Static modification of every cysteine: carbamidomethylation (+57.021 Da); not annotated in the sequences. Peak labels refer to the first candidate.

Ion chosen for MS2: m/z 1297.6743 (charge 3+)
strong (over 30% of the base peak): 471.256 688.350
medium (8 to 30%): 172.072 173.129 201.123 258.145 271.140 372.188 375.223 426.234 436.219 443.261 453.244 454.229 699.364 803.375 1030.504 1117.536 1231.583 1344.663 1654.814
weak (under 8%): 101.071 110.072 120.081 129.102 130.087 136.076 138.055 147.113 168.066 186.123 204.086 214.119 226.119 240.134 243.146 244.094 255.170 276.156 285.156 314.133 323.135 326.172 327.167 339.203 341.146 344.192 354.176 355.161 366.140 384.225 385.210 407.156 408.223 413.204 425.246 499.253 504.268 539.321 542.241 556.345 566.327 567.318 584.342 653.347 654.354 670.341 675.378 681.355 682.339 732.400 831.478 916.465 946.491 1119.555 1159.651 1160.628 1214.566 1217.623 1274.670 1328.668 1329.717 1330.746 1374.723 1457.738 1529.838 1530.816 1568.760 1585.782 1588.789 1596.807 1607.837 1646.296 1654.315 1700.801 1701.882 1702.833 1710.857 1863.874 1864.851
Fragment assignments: 101.071 (Q immonium) | 110.072 (H immonium) | 129.102 (y1-H2O) | 130.087 (y1-NH3) | 136.076 (Y immonium) | 147.113 (y1) | 172.072 (GN internal) | 173.129 (a2) | 186.123 (NV-CO internal) | 201.123 (b2) | 214.119 (NV internal) | 240.134 (b3-H2O) | 244.094 (DQ internal) | 258.145 (b3) | 271.140 (GNV internal) | 276.156 (y2) | 285.156 (LGN internal) | 314.133 (PSE internal) | 326.172 (IDP internal) | 344.192 (a4) | 354.176 (b4-H2O) | 355.161 (b4-NH3) | 372.188 (b4) | 375.223 (y3) | 384.225 (LGNV internal) | 407.156 (YDQ internal) | 413.204 (LDPS internal) | 443.261 (a5) | 453.244 (b5-H2O) | 454.229 (b5-NH3) | 471.256 (b5) | 504.268 (y4) | 556.345 (a6) | 566.327 (b6-H2O) | 567.318 (b6-NH3) | 584.342 (b6) | 670.341 (y6-H2O) | 675.378 (PLDVIH internal) | 681.355 (b7-H2O) | 682.339 (b7-NH3) | 688.350 (y6) | 699.364 (b7) | 803.375 (y7) | 916.465 (y8) | 1030.504 (y9) | 1117.536 (y10) | 1214.566 (y11-NH3) | 1217.623 (b23^2) | 1231.583 (y11) | 1344.663 (y12) | 1457.738 (y13) | 1529.838 (b15) | 1568.760 (y14-NH3) | 1585.782 (y14) | 1596.807 (y29^2) | 1654.315 (y30^2) | 1654.814 (y30^2+i) | 1700.801 (y15) | 1701.882 (y31-H2O^2) | 1710.857 (y31^2) | 1863.874 (y16)
Interpretation: SLGNVIDPLDVIHGVSLQGLYDQLLNSNLDPSEVEK [very strong]
Molecular formula: C171H276N44O59
Monoisotopic mass: 3889.9949 Da
Precursor mass error: +1.6 ppm
Share of listed intensity explained: 77%
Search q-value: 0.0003
Protein: Valine--tRNA ligase (Vars1, Q9Z1Q9)
Protein positions: 865-900
Taxon: Mus musculus

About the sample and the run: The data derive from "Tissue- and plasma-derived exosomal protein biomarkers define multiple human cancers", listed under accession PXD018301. Species in the dataset: Homo sapiens and Mus musculus. Conditions of this sample: strain: 4T1 (breast cancer cell line); material: exosomes from cell culture supernatant; extract: sequential ultracentrifugation, tryptic digest. Protein digestion was performed with trypsin. The data were collected using HCD fragmentation.